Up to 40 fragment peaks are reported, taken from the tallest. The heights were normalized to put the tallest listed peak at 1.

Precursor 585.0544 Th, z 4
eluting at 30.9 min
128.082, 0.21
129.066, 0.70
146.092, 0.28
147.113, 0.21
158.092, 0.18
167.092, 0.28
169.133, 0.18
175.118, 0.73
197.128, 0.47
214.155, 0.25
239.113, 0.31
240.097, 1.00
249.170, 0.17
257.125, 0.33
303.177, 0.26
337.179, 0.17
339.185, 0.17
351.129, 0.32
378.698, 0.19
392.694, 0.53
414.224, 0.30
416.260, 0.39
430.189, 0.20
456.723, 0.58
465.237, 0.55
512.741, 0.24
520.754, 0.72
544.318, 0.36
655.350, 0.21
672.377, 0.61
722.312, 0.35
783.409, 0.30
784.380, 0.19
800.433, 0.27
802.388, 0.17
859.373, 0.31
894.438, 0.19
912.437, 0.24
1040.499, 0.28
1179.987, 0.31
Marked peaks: {"158.09": "y1-17", "175.12": "y1", "249.17": "a2", "257.13": "QQ internal", "303.18": "y2", "392.69": "b6^2+", "414.22": "b3", "416.26": "y3", "456.72": "b7^2+", "520.75": "b8^2+", "544.32": "y4", "655.35": "y5-17", "672.38": "y5", "783.41": "y6-17", "784.38": "b6", "800.43": "y6", "894.44": "b7-18", "912.44": "b7", "1040.50": "b8"}
Best hit: [+26.0157]-LHHQNQQQIQQQQQQLQR
Confidence: fairly high, 85%
Alternatives: none
Modified residues: an acetaldehyde adduct on the N-terminus | Calculated monoisotopic mass: 2336.1846 Da | Precursor mass error: +1.7 ppm | Bonds covered: 10 of 17 | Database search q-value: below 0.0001 | Measured neutral mass: 2336.188 Da

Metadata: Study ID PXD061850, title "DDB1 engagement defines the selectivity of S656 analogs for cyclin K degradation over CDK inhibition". The sample is from Homo sapiens. Experimental condition: strain: OCI-AML5; material: cells. Proteins were proteolysed with trypsin. The measurements used Q Exactive HF as the mass spectrometer and HCD for fragmentation.